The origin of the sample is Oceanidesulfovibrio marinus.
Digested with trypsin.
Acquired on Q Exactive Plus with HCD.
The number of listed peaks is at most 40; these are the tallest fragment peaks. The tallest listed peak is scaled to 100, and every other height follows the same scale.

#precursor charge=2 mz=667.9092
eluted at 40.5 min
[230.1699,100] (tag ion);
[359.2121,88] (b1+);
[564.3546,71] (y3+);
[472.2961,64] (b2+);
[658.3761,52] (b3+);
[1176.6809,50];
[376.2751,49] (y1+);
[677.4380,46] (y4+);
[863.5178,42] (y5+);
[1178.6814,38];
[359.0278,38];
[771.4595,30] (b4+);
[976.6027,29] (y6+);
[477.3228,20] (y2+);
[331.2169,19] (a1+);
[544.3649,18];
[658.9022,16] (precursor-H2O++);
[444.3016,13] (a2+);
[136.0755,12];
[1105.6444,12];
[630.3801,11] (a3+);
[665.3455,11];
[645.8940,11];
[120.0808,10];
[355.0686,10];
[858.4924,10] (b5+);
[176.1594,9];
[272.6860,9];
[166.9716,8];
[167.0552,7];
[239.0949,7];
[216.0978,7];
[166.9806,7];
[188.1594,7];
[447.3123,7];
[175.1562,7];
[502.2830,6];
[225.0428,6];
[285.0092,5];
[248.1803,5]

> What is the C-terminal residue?
It is lysine (K).

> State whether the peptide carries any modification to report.
Yes. Modification entry: a TMT 6/10/11-plex tag on the N-terminus and a TMT 6/10/11-plex tag on K7.

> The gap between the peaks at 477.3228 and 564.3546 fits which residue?
Here the gap is 87.0318, a match for serine (S) with its residue mass of 87.0320.

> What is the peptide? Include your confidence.
[TMT6plex]-ELWISTK[TMT6plex]
ID confidence: very high

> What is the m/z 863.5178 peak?
mz=863.5178; ion=y5+; description=the last 5 residues (WISTK), charge 1+

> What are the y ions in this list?
y1, y2, y3, y4, y5 and y6.

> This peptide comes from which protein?
D-galactarate dehydratase (DQK91_14340, A0A6P1ZDD1), residues 143 to 149.